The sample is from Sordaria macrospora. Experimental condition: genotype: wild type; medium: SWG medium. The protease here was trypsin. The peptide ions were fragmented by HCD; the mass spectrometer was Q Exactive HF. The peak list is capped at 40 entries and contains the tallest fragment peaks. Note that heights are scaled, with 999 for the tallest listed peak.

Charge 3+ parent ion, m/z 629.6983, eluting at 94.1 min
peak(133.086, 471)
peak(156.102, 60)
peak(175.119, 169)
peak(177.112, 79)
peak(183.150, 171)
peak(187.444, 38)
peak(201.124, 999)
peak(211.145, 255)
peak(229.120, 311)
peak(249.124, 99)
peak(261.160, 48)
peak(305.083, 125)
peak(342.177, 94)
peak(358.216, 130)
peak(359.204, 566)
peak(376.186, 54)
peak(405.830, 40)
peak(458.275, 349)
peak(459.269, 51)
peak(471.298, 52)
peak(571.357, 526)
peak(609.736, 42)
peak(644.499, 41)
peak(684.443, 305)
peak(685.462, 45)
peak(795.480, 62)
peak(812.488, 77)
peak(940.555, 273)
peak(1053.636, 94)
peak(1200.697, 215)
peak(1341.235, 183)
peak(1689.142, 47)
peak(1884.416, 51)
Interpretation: DIFTPLFLGAQLLVPSR
Confidence: near certain
Runners-up: none
PTMs: none | Chemical formula: C90H143N21O23 | Share of listed intensity explained: 79% | Cleavages seen: 11 of 16 | Source protein: Alpha-aminoadipate reductase (SMACR_01210, A0A8S8ZNX2) | Taxon: Sordaria macrospora | Observed mass: 1886.073 Da
Fragment annotation:
peak(133.086, 471) [unknown]
peak(156.102, 60) [unknown]
peak(175.119, 169) [y1+]
peak(177.112, 79) [unknown]
peak(183.150, 171) [int(PL-CO)]
peak(187.444, 38) [unknown]
peak(201.124, 999) [a2+]
peak(211.145, 255) [int(PL)]
peak(229.120, 311) [b2+]
peak(249.124, 99) [int(FT)]
peak(261.160, 48) [int(IF)]
peak(305.083, 125) [unknown]
peak(342.177, 94) [y3-NH3+]
peak(358.216, 130) [int(PLF)]
peak(359.204, 566) [y3+]
peak(376.186, 54) [b3+]
peak(405.830, 40) [unknown]
peak(458.275, 349) [y4+]
peak(459.269, 51) [unknown]
peak(471.298, 52) [int(PLFL)]
peak(571.357, 526) [y5+]
peak(609.736, 42) [unknown]
peak(644.499, 41) [unknown]
peak(684.443, 305) [y6+]
peak(685.462, 45) [unknown]
peak(795.480, 62) [y7-NH3+]
peak(812.488, 77) [y7+]
peak(940.555, 273) [y9+]
peak(1053.636, 94) [y10+]
peak(1200.697, 215) [y11+]
peak(1341.235, 183) [unknown]
peak(1689.142, 47) [unknown]
peak(1884.416, 51) [unknown]